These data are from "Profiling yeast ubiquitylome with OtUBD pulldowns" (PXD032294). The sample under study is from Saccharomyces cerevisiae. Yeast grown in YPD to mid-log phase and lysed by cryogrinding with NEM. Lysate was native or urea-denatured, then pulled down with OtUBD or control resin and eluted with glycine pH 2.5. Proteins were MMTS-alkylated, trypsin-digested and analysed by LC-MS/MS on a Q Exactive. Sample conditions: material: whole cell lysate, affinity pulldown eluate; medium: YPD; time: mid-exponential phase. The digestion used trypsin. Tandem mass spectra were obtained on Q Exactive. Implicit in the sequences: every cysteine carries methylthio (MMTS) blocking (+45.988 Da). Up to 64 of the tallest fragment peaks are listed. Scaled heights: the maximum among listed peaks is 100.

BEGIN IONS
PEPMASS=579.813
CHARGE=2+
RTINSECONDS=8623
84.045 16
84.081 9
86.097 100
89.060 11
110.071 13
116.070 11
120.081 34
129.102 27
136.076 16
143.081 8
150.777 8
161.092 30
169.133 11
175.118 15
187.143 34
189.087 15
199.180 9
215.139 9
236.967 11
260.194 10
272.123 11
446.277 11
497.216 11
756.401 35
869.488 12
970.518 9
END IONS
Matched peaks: y2 = 260.194, y3 = 446.277, y5 = 756.401, y6 = 869.488, b2 = 189.087, y1-H2O = 129.102, b3-H2O = 272.123, a2 = 161.092, internal-TI-CO = 187.143, internal-TI = 215.139, internal-FYW = 497.216, Imm-K-NH3 = 84.081, Imm-L/I = 86.097, Imm-F = 120.081, Imm-Y = 136.076
Likeliest peptide: TSTIFYWIK
Assignment confidence: high
PTMs: none | Monoisotopic mass: 1157.6121 Da | Explained intensity: 75% | Bonds covered: 5 of 8 | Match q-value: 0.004 | From protein: Proteasome activator BLM10 (BLM10, P43583) | Residues: 1880-1888 | Species: Saccharomyces cerevisiae